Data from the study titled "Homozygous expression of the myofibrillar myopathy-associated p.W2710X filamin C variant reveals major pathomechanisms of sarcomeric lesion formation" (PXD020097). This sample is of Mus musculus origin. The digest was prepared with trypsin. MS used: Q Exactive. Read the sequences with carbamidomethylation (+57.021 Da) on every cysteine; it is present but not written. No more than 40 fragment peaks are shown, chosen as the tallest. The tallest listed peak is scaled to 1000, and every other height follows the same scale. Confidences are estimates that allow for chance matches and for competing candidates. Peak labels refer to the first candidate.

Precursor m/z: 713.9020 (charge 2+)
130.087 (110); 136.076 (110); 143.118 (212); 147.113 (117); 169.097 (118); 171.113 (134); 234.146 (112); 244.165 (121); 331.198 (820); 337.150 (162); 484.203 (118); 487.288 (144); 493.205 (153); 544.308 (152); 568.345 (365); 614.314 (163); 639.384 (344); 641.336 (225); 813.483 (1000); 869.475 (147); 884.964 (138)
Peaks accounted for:
130.087: y1-NH3
143.118: internal GI-CO
147.113: y1
169.097: b2-H2O
171.113: internal GI
234.146: y2
331.198: y3
484.203: b5-NH3
487.288: y4
544.308: y5
614.314: b6
639.384: y6-H2O
813.483: y8
Assignment: VSAENIVGIGK(fo)PSK
Match confidence: low, 40%
Other contenders: another sequence or form, low, 60%
Neutral mass: 1425.789 Da